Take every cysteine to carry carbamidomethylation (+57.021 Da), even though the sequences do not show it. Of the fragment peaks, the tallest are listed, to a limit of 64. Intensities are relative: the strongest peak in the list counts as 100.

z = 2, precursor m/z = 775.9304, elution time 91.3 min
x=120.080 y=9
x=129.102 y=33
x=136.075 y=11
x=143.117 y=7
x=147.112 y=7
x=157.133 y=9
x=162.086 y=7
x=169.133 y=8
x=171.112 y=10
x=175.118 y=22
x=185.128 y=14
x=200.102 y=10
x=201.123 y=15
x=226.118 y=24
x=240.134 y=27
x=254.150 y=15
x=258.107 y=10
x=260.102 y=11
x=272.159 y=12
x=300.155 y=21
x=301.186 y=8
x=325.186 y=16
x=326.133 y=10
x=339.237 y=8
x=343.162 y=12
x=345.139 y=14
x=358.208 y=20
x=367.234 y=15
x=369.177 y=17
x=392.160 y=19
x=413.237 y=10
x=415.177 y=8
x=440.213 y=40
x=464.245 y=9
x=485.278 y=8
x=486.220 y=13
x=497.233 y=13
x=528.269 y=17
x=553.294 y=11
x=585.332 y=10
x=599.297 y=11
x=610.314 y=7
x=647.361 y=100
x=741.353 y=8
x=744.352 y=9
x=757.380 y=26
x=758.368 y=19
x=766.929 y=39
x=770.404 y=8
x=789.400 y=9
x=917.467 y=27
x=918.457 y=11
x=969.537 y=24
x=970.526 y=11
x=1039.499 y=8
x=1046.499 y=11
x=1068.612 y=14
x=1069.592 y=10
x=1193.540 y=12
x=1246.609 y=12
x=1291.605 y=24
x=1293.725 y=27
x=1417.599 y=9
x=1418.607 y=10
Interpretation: EKPQVGEVVQVGPGK
P(correct): 99%
Other contenders: -
Modifications: none | Elemental formula: C68H115N19O22 | Calculated monoisotopic mass: 1549.8464 Da | Mass error: -0.1 ppm | Share of listed intensity explained: 35% | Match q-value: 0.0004 | Measured neutral mass: 1549.846 Da | Order not fixed by the main ion series: E1-K2, P3-Q4, G6-V9, Q10-V11, P13-G14
Assignments:
m/z 147.112: y(1) +K
m/z 301.186: y(3) +PG
m/z 358.208: y(4) +G
m/z 585.332: y(6) +QV
m/z 969.537: y(10)
m/z 485.278: y(10)^2
m/z 1068.612: y(11) +V
m/z 1293.725: y(13) +PQ
m/z 647.361: y(13)^2
m/z 129.102: y(1)-H2O
m/z 240.134: b(2)-H2O
m/z 766.929: precursor-H2O^2
m/z 254.150: VGP internal
m/z 325.186: PQV internal

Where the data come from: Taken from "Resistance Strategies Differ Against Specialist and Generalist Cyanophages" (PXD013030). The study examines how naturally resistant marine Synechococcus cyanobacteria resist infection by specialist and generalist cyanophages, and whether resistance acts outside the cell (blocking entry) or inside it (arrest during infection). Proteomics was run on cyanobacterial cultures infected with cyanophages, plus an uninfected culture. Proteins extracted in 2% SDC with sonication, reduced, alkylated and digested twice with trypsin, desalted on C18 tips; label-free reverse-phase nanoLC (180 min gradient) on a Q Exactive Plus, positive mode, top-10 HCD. Sample conditions: organism: Synechococcus; treatment: cyanophage infection. The peptides result from digestion with trypsin. Tandem mass spectra were obtained by HCD.